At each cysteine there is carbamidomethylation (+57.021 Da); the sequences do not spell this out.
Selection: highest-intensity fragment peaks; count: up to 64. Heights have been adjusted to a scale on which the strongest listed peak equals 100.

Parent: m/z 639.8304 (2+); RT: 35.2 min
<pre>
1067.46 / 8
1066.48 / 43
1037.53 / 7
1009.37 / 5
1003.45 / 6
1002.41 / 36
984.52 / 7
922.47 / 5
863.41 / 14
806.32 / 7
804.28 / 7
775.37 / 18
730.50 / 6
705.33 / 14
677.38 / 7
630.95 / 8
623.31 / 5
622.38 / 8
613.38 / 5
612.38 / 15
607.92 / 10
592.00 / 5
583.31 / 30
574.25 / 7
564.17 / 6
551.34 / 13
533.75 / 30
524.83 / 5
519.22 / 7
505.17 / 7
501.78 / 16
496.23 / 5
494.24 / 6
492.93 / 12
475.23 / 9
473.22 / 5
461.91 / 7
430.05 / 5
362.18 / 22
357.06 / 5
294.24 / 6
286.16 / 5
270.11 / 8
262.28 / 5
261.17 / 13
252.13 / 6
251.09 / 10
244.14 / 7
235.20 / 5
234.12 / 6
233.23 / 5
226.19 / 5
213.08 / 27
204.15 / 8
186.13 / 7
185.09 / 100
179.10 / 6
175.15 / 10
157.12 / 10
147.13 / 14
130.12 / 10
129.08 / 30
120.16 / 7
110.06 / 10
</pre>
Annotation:
mz,ion
147.13,y1
204.15,y2
261.17,y3
362.18,y4
475.23,y5
612.38,y6
775.37,y7
922.47,y8
1009.37,y9
1066.48,y10
533.75,y10^2
583.31,y11^2
213.08,b2
270.11,b3
357.06,b4
804.28,b7
129.08,y1-H2O
244.14,y3-NH3
185.09,a2
630.95,precursor-H2O^2
110.06,imm(H)
613.38,y6 iso1
1067.46,y10 iso1
Rank 1: IVGSM[+15.9949]YHLTGGK 99%
Modified residues: oxidation on M5
Calculated monoisotopic mass: 1277.6438 Da
Bonds covered: 11 of 11
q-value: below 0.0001
Precursor neutral mass: 1277.646 Da

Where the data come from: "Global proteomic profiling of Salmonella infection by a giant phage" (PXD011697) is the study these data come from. Biological source: Salmonella phage SPN3US. Sample conditions: material: cells; medium: M9CA medium with glucose. Enzyme used for proteolysis: trypsin. Instrument | Orbitrap Fusion Lumos. Fragment m/z values are accurate only to about 0.5.